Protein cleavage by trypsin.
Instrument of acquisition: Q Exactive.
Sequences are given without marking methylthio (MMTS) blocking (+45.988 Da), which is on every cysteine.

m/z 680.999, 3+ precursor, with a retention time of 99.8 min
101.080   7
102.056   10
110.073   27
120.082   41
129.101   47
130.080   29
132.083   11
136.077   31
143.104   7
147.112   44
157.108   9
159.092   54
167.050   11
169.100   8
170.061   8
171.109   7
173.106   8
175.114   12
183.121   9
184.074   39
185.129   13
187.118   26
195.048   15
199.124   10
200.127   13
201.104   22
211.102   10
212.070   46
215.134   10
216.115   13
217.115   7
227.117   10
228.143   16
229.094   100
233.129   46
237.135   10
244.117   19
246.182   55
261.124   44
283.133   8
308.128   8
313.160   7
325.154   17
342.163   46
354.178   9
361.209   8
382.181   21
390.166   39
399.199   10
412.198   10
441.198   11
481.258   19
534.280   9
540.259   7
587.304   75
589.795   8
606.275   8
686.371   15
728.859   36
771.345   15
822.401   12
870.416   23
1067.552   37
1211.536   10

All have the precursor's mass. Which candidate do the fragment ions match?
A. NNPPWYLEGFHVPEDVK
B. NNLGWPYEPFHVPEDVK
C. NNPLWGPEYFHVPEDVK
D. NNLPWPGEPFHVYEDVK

Option B, NNLGWPYEPFHVPEDVK.

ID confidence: secure, 99%
Peaks accounted for: 102.056: imm. E, 110.073: imm. H, 120.082: imm. F, 129.101: y(1)-H2O, 136.077: imm. Y, 147.112: y(1), 159.092: imm. W, 212.070: b(2)-NH3, 229.094: b(2), 233.129: internal-PY-CO, 237.135: internal-HV, 246.182: y(2), 261.124: internal-PY, 325.154: b(3)-NH3, 361.209: y(3), 390.166: internal-PYE, 399.199: b(4), 441.198: internal-VPED, 481.258: internal-PFHV, 534.280: y(9)++, 587.304: y(5), 589.795: y(10)-H2O++, 686.371: y(6), 728.859: y(12)++, 771.345: internal-PYEPFH, 1067.552: y(9)